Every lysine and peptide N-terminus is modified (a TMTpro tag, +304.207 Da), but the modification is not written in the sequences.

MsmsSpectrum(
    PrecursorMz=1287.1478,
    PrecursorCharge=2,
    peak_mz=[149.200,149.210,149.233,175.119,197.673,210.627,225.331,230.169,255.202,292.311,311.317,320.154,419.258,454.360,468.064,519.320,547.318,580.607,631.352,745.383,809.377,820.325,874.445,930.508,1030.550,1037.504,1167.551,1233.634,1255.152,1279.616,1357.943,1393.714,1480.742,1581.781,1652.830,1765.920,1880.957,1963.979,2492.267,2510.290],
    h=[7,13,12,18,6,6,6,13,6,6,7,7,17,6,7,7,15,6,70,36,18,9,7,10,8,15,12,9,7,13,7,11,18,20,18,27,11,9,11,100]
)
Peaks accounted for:
m/z 175.119: y1+ +R
m/z 631.352: y6+
m/z 874.445: y9+ +GAD
m/z 1037.504: y10+ +Y
m/z 1279.616: y12+ +LE
m/z 419.258: b1+ +N
m/z 547.318: b2+ +Q
m/z 809.377: b4+ +M(ox)D
m/z 745.383: b4-CH4SO+
m/z 1030.550: b7-CH4SO+
m/z 519.320: a2+
m/z 1255.152: p-CH4SO++
Suggested sequence: NQM(ox)DIATSLLEYGADANAVTR (0.90)
Mods: oxidation on M3 | Precursor mass error: +1.8 ppm | Backbone bonds with an ion: 8 of 20 | Protein: Ankyrin-3 (Ank3, G5E8K5) | Species: Mus musculus | Order not fixed by the main ion series: M3-D4, I5-L9, L10-E11, G13-D15, A16-T20

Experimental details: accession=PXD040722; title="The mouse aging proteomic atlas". Biological source: Mus musculus. Conditions of this sample: strain: C57BL/6J; genotype: wild type; mixed in run: ages 6, 15, 24 and 30 months. The proteins had been digested by trypsin. Instrument of acquisition: Orbitrap Fusion Lumos.